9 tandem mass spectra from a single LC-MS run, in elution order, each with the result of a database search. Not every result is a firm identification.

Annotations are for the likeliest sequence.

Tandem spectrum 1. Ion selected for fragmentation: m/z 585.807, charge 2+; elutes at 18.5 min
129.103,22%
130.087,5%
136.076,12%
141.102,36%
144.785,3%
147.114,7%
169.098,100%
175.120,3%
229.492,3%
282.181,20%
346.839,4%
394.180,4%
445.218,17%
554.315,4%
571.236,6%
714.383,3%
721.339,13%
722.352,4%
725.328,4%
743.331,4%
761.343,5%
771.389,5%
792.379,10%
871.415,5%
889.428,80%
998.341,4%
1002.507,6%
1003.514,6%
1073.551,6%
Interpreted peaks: none
Candidates: no reliable match

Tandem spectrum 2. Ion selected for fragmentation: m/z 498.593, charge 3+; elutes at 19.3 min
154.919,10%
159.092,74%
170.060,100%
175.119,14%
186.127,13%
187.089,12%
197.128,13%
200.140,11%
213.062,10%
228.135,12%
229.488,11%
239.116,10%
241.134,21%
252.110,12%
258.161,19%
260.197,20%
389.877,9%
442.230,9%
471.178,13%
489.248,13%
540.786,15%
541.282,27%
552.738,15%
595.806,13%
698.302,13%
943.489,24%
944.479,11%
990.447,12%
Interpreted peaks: none
Candidates: no reliable match

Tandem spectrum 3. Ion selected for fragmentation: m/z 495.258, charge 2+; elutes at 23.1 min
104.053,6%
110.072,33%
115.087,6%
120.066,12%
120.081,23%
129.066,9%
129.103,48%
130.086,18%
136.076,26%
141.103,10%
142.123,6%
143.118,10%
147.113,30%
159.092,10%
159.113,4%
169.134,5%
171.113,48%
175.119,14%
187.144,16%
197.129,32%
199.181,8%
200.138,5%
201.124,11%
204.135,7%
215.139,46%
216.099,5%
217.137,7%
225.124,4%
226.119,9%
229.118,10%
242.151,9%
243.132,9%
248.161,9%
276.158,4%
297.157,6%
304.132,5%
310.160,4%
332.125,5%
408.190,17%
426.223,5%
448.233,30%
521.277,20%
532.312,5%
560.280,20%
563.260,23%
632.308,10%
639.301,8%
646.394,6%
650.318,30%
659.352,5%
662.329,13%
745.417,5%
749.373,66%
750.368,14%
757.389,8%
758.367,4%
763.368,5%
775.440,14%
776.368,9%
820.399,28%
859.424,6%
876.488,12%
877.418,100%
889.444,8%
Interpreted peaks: none
Candidates: no confident match

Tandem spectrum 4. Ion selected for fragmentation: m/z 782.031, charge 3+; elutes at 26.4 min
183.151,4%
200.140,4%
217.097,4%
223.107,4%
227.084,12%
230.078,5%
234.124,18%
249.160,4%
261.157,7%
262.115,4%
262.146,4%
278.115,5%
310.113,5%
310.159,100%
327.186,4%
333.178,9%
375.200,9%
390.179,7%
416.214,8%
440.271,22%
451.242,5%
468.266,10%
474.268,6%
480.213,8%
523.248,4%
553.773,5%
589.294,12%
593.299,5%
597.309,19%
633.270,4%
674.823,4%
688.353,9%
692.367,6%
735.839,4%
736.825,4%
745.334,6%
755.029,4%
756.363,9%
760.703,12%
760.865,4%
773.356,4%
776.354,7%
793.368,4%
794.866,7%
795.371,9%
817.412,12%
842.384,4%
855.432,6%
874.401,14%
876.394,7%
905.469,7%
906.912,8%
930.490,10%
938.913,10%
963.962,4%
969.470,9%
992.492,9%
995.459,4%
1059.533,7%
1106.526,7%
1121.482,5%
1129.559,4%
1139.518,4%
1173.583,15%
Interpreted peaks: none
Candidates: no peptide assigned

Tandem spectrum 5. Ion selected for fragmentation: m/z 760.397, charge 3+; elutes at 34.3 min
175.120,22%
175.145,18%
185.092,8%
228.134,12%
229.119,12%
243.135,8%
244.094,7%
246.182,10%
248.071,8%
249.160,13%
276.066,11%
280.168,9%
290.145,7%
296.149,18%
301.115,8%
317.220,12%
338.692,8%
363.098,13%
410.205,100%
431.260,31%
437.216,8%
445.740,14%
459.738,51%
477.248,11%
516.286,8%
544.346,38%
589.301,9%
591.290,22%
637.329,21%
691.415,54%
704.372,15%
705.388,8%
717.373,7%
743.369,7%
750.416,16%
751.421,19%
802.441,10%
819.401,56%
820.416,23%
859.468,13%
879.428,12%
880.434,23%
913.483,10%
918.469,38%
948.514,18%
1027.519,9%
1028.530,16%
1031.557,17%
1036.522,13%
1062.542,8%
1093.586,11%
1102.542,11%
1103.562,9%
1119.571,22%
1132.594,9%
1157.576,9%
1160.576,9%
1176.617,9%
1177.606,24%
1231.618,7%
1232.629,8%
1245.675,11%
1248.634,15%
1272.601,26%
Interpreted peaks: none
Candidates: unknown

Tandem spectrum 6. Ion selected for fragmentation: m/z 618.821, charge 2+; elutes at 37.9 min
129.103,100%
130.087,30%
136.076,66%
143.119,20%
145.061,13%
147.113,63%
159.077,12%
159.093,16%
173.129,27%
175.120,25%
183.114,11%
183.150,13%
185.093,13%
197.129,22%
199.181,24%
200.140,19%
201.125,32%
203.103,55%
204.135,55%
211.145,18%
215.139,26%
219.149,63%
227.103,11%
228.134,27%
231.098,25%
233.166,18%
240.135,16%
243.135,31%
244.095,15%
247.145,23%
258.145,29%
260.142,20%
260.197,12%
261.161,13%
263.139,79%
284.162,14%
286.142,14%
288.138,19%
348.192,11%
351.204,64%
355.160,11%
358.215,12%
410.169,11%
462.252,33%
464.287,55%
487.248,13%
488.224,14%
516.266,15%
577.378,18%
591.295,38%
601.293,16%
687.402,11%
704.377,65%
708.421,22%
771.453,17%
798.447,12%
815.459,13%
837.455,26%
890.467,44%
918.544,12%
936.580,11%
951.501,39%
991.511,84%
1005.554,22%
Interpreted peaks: none
Candidates: no peptide assigned

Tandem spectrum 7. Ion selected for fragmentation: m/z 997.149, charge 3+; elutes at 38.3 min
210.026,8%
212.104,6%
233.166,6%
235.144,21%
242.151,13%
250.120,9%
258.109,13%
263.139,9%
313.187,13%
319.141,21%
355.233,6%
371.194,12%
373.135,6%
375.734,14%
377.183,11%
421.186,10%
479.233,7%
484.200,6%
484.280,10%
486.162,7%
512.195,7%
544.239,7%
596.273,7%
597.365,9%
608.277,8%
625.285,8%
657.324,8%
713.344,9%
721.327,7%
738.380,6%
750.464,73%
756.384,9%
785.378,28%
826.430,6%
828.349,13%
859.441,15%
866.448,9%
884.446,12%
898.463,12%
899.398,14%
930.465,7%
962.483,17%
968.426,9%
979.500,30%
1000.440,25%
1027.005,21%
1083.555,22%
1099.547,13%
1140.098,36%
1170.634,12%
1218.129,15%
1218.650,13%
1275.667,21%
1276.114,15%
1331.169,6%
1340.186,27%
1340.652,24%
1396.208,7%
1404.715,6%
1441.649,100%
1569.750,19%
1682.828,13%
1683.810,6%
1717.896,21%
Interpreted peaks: 750.46 is y7, 375.73 is y7 2+, 1170.63 is y11, 859.44 is y16 2+, 263.14 is b2 +YV, 377.18 is b3 +N, 235.14 is a2
Candidates:
#1 YVNYDENGGFIPMGYVASFDPPRPGVK | about even, 60%

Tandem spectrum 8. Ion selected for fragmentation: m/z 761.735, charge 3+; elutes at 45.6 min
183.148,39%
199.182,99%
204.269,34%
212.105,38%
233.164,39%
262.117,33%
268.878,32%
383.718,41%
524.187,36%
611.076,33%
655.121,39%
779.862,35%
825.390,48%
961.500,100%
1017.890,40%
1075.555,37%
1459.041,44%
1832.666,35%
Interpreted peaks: none
Candidates: none found

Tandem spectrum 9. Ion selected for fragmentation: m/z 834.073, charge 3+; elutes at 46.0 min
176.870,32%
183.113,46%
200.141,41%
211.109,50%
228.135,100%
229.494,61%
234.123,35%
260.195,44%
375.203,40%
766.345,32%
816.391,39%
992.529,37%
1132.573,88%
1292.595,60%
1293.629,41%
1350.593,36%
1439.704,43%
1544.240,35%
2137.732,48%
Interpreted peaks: none
Candidates: not identified

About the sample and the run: The study characterises S-adenosylmethionine synthetase (PfSAMS) of Plasmodium falciparum with a conditional knockdown and proximity-dependent biotin identification (BioID). Parasite lines expressing PfSAMS fused to GFP-BirA were biotin-labelled, and biotinylated proteins from schizonts or gametocytes were enriched on streptavidin and compared with controls to define the PfSAMS interaction network. Biotin labelling (50 µM); streptavidin bead enrichment; SP3 tryptic digestion; nanoLC on HSS-T3 C18 with a 40-min gradient; Orbitrap Exploris 480 positive-mode DDA Top10; label-free quantification in MaxQuant; three technical replicates. Conditions of this sample: organism: Plasmodium falciparum; strain: NF54; extract: streptavidin pull-down of biotinylated proteins; method: nanoLC-MS/MS Orbitrap Exploris 480 DDA positive mode. The sample was digested using trypsin. How were the ions fragmented? By HCD.